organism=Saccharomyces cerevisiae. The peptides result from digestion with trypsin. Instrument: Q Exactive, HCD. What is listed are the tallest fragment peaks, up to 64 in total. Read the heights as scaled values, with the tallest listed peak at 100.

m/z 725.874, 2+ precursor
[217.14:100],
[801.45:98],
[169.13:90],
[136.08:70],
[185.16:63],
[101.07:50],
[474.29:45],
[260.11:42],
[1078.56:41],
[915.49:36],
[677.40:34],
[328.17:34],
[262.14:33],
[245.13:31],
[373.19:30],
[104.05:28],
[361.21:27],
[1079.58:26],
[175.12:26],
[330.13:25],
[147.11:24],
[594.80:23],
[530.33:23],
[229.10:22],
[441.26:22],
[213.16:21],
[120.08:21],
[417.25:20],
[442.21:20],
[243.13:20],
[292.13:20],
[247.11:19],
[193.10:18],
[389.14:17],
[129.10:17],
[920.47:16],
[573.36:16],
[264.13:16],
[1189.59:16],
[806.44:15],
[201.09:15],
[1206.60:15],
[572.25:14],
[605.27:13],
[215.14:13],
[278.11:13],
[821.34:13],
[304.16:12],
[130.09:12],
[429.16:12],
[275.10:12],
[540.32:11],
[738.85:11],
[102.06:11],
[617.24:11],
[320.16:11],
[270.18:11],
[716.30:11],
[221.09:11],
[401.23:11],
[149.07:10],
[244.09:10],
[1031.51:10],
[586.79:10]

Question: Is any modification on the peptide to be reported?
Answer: Nope.

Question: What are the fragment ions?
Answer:
y1 147.11
y2 262.14
y3 361.21
y4 474.29
y5 573.36
y7 801.45
y7^2+ 401.23
y8 915.49
y9 1078.56
b2 245.13
b3 373.19
y1-H2O 129.10
y1-NH3 130.09
y10-NH3 1189.59
y10-H2O^2+ 594.80
a2 217.14
int(VI-CO) 185.16
int(VI) 213.16
int(PM) 229.10
int(MQ) 260.11
int(QY-CO) 264.13
int(YN) 278.11
int(QY) 292.13
int(PMV) 328.17
int(PMVIV) 540.32
immonium Q 101.07
immonium M 104.05
immonium Y 136.08

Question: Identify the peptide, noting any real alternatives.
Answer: IMQYNPMVIVDK
How sure: firm
Other candidates: none

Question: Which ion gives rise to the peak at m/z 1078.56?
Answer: m/z 1078.56 is assigned as y9, that is, the last 9 residues (YNPMVIVDK), charge 1+.